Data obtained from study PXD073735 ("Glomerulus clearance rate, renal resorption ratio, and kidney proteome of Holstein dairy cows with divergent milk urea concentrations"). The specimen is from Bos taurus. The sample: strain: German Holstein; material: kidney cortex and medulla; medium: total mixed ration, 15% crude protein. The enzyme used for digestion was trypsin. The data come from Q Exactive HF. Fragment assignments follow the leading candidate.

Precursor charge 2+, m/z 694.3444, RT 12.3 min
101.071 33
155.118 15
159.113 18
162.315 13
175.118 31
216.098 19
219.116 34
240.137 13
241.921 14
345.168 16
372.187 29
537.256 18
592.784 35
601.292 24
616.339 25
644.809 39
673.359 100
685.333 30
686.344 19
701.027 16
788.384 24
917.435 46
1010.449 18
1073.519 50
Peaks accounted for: {"y1 +R": 175.12, "y5": 616.34, "y6 +G": 673.36, "y7 +D": 788.38, "y8 +E": 917.44, "y10 +GV": 1073.52, "y10++": 537.26, "y11++ +Q": 601.29, "y12++ +S": 644.81, "b4": 372.19, "y11-NH3++": 592.78, "a2": 159.11, "prec-H2O++": 685.33, "internal SQ": 216.10, "immonium Q": 101.07}
Proposed peptide: VSQGVEDGPDTKR [0.99]
Modifications: none | Formula: C56H94N18O23 | Calculated monoisotopic mass: 1386.6739 Da | Matched intensity: 77% | Bond coverage: 9 of 12 | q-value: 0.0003 | Protein: SUMO-activating enzyme subunit 1 (SAE1, A2VE14) | Position in protein: 184-196 | Taxon: Bos taurus | Observed mass: 1386.674 Da | Order taken from the database: P9-K12